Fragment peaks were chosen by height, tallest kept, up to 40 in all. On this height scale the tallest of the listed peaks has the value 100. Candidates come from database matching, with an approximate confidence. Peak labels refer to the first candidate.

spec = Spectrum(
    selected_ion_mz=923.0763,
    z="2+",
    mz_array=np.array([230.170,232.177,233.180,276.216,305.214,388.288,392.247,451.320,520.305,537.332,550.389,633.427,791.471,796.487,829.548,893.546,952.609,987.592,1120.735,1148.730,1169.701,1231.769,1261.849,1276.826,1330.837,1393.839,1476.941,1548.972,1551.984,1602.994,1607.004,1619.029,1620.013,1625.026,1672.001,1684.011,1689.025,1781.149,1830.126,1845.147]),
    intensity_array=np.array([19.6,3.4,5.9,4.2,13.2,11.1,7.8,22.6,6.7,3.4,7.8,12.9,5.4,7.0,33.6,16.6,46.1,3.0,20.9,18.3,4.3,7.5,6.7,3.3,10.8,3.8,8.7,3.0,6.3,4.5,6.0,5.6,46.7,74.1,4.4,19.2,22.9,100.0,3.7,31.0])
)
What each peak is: 305.21 cleaved tag; 392.25 b(1); 451.32 y(1); 520.31 b(2); 550.39 y(2); 633.43 y(3)-CH4SO; 796.49 y(4); 829.55 y(5)-CH4SO; 893.55 y(5); 952.61 b(3); 1120.74 a(5); 1148.73 b(5); 1231.77 b(6)-CH4SO; 1261.85 y(6)-CH4SO; 1330.84 b(7)-CH4SO; 1845.15 parent
Shortlist: {"(+304.21)-SQK(+304.21)PVM(+15.99)VK(+304.21)": 0.99}
Matched intensity: 42%
Bond coverage: 7 of 7
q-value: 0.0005
Taxon: Homo sapiens
Measured neutral mass: 1844.138 Da
Residues the ladder does not order: none

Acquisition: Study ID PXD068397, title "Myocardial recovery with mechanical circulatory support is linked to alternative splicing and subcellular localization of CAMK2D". The sample originates from Homo sapiens. The study seeks molecular signatures of myocardial recovery (reverse remodeling) after left ventricular assist device support in heart failure. Paired pre- and post-LVAD myocardial samples from responders and non-responders, plus non-failing control hearts, were profiled by RNA-seq and TMT proteomics and phosphoproteomics, with follow-up in rodent cardiomyocytes and engineered heart tissues. The peptides result from digestion with trypsin. Acquired on Q Exactive HF-X. Where isotope peaks gave a fragment's charge, it was converted to its singly charged m/z.